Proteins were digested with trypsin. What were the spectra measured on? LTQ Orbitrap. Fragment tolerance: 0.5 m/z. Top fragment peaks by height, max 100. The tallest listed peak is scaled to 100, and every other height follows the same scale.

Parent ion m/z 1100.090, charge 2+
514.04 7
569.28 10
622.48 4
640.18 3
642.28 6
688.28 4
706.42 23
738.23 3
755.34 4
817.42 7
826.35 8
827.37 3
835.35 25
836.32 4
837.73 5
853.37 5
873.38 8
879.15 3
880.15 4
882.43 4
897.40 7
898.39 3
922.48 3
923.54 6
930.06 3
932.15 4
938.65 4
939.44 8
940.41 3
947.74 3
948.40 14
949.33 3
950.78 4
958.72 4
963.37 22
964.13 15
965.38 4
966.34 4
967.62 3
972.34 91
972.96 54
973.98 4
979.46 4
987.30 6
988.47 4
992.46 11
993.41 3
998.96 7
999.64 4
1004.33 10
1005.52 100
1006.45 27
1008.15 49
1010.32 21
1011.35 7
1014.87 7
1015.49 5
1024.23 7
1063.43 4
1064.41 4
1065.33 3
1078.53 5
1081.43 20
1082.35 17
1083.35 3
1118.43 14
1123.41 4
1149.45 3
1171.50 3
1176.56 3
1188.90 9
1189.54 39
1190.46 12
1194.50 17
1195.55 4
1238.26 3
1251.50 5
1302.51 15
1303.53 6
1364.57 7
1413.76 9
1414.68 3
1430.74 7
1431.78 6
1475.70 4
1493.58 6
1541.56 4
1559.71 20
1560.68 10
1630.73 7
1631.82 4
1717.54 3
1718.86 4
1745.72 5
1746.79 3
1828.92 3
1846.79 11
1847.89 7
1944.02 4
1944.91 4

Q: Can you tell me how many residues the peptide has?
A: It contains 20 residues.

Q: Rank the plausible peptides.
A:
1) ALAPTWEQLALGLEHSETVK[Label:13C(6)]: near certain

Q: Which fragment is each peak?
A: 569.28 -> y5+, 706.42 -> y6+, 835.35 -> y7+, 948.40 -> y8+, 1005.52 -> y9+, 1118.43 -> y10+, 1189.54 -> y11+, 1302.51 -> y12+, 1430.74 -> y13+, 1559.71 -> y14+, 1745.72 -> y15+, 873.38 -> y15++, 1944.02 -> y17+, 972.34 -> y17++, 1008.15 -> y18++, 640.18 -> b6+, 897.40 -> b8+, 1010.32 -> b9+, 1081.43 -> b10+, 1194.50 -> b11+, 1251.50 -> b12+, 1364.57 -> b13+, 1493.58 -> b14+, 1630.73 -> b15+, 688.28 -> y6-H2O+, 987.30 -> y9-H2O+, 1171.50 -> y11-H2O+, 963.37 -> y17-H2O++, 992.46 -> b9-H2O+, 1063.43 -> b10-H2O+, 1176.56 -> b11-H2O+, 1475.70 -> b14-H2O+, 1846.79 -> y16+ or b17+, 836.32 -> y7+ isotope, 898.39 -> b8+ isotope, 949.33 -> y8+ isotope, 1006.45 -> y9+ isotope, 1011.35 -> b9+ isotope, 1082.35 -> b10+ isotope, 1190.46 -> y11+ isotope, 1195.55 -> b11+ isotope, 1303.53 -> y12+ isotope, 1431.78 -> y13+ isotope, 1560.68 -> y14+ isotope, 1631.82 -> b15+ isotope, 1746.79 -> y15+ isotope, 1944.91 -> y17+ isotope